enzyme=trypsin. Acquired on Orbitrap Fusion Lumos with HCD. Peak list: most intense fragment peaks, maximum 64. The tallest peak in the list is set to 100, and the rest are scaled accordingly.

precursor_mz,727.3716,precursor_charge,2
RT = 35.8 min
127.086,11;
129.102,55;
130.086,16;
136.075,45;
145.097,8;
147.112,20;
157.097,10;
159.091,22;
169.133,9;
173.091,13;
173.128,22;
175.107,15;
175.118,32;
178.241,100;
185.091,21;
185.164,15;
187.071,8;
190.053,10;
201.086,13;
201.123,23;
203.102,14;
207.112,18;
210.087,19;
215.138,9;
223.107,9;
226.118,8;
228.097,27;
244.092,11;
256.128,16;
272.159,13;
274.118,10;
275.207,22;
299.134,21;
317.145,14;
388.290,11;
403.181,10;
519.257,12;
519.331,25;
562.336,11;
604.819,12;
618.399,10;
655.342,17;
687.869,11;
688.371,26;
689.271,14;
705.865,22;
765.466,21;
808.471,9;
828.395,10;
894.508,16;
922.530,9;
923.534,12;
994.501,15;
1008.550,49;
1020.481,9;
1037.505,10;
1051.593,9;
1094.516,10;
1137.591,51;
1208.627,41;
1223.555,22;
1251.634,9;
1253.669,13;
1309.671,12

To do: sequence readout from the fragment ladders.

At charge 2+, a precursor m/z of 727.3716 gives a neutral mass of 1452.729 Da.

y ions in order from the C-terminus, measured from water plus a proton (19.018):
y1 147.112: +128.094 = K
y2 275.207: +128.095 = K
y3 388.290: +113.083 = L/I
y4 519.331: +131.041 = M
y5 618.399: +99.068 = V
y6 765.466: +147.067 = F
y7 894.508: +129.042 = E
y8 1008.550: +114.042 = N
y9 1137.591: +129.041 = E
y10 1208.627: +71.036 = A
y11 1309.671: +101.044 = T
Step from the last y ion to MH+: 144.06 = a gap that may be G + S (this step gives no order)

b series | from N-terminus | start H+ (1.007):
b? 317.145: +316.138 = an unassigned stretch
b? 689.271: +372.126 = an unassigned stretch

Putting the steps together: <gap 144.06>TAENEFVMLKK. This is not a full sequence. Any L could be I.

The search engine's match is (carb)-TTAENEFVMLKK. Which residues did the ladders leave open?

Gap 144.06 -> (carb)-T (144.053)
Total: 1452.728 Da calculated, 1452.729 Da from the precursor.

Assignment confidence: 90%
Fragment annotation: 147.112 (y1) | 275.207 (y2) | 388.290 (y3) | 519.331 (y4) | 618.399 (y5) | 765.466 (y6) | 894.508 (y7) | 1008.550 (y8) | 1137.591 (y9) | 1208.627 (y10) | 604.819 (y10^2) | 1309.671 (y11) | 655.342 (y11^2) | 317.145 (b3) | 689.271 (b6) | 129.102 (y1-H2O) | 130.086 (y1-NH3) | 228.097 (b2-H2O) | 299.134 (b3-H2O)